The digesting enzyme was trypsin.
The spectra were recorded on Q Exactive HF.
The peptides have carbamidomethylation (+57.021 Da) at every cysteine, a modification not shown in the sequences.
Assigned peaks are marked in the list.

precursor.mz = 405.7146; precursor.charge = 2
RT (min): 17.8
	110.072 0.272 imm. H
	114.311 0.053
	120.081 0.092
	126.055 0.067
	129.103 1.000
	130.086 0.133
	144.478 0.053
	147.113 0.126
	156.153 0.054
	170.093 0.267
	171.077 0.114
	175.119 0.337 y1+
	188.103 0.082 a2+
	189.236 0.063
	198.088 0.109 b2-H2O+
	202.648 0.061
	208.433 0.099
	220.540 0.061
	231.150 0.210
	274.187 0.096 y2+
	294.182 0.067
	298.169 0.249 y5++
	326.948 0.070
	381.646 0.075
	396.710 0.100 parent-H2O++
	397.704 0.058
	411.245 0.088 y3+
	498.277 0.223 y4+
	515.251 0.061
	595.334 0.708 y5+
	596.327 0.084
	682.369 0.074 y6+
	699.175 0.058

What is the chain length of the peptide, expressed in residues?
7 amino acid residues.

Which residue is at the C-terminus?
R = arginine.

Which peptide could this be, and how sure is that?
QSPSHVR (confidence 0.99)

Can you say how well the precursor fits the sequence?
From the calculated m/z, 405.7145, an error of +0.3 ppm follows.

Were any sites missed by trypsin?
None.

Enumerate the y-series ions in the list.
y1, y2, y3, y4, y5 and y6.